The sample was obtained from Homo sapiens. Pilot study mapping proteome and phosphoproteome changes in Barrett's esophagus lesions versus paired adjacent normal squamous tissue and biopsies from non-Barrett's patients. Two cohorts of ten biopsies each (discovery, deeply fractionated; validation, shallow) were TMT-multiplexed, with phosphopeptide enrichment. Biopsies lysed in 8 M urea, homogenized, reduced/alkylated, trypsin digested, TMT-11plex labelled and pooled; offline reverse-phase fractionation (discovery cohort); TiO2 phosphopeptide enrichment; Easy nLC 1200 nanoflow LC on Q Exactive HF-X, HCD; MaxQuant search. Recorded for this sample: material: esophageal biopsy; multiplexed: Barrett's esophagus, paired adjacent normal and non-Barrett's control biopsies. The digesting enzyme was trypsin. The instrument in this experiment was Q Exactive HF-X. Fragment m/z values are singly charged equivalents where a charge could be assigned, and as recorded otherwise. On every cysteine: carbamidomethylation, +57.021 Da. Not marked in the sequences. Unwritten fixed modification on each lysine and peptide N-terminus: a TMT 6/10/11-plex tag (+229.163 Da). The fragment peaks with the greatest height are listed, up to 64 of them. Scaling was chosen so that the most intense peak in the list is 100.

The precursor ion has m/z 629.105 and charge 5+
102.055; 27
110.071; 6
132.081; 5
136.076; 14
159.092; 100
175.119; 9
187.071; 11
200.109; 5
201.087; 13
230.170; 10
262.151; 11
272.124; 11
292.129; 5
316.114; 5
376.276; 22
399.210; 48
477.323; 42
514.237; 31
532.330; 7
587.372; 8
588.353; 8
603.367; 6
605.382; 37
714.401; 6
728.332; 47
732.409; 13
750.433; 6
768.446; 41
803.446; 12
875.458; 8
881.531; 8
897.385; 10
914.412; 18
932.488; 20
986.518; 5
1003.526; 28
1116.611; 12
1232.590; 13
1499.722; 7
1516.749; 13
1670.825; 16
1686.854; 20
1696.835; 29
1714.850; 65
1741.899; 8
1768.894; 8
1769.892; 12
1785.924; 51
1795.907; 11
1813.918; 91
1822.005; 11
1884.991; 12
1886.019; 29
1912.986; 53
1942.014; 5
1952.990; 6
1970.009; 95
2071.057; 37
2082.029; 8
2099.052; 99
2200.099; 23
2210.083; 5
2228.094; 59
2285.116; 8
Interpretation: RCVTEGQGDRQPTVVGEEWVDDHSR
Certainty: secure
Mods: only the fixed ones
Elemental formula: C127[13C]4H206N41[15N]O46S
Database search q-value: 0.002
Protein's organism: Homo sapiens
Neutral mass: 3140.489 Da
Stretches of unproven order: R1-E5, Q7-D9, R10-Q11, P12-T13, V20-D21
Ions assigned: 102.055 is imm. E | 110.071 is imm. H | 159.092 is imm. W | 175.119 is y1+ | 187.071 is internal EG | 200.109 is y3++ | 230.170 is intact tag | 262.151 is y2+ | 316.114 is internal GEE | 399.210 is y3+ | 514.237 is y4+ | 728.332 is y6+ | 875.458 is b5+ | 897.385 is y7-NH3+ | 914.412 is y7+ | 932.488 is b6+ | 1232.590 is b9+ | 1499.722 is b11-NH3+ | 1516.749 is b11+ | 1686.854 is a13+ | 1696.835 is b13-H2O+ | 1714.850 is b13+ | 1785.924 is a14+ | 1795.907 is b14-H2O+ | 1813.918 is b14+ | 1884.991 is a15+ | 1912.986 is b15+ | 1942.014 is a16+ | 1952.990 is b16-NH3+ | 1970.009 is b16+ | 2071.057 is a17+ | 2082.029 is b17-NH3+ | 2099.052 is b17+ | 2200.099 is a18+ | 2210.083 is b18-H2O+ | 2228.094 is b18+